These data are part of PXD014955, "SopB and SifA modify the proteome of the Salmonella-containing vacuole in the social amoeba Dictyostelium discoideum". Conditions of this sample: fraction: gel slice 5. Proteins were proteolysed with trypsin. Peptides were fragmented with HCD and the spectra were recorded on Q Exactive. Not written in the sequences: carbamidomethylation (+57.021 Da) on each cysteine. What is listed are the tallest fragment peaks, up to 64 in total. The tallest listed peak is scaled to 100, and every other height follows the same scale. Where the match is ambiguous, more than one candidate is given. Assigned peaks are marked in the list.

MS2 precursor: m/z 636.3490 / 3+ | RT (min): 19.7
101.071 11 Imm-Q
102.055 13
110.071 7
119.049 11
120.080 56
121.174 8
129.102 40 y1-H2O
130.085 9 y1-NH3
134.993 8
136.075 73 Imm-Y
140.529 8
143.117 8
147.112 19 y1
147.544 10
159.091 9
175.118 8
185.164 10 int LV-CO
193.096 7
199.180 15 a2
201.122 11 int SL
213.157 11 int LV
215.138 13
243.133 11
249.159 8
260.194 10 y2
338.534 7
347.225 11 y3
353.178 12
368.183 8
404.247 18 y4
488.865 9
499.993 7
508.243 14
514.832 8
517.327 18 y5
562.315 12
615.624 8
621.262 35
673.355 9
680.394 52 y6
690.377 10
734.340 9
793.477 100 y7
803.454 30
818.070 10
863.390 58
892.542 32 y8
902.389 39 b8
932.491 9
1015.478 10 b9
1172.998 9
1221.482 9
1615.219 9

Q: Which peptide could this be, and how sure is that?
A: LIM[Oxidation]QNDGNLVLYIGSLK, 99%

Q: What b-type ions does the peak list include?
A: b8 and b9.